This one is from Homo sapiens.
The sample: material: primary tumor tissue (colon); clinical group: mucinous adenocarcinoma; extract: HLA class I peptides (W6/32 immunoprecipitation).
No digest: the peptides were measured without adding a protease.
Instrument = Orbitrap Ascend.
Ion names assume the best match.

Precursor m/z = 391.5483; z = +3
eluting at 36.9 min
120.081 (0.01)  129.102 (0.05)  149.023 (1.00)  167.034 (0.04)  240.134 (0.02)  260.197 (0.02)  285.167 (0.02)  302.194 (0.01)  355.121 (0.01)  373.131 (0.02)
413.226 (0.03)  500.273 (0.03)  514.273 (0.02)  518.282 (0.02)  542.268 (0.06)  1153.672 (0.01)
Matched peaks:
260.197: y2
518.282: y4
285.167: b2
413.226: b3
542.268: b4
500.273: y4-H2O
514.273: a4
Top hit: RQQEIEEKL, probability 90%
Modifications: none
Chemical formula: C49H85N15O18
Error: +2.9 ppm
Protein match: Arginine and glutamate-rich protein 1 (ARGLU1, Q9NWB6)
Order not shown by the fragments: R1-Q2, K8-L9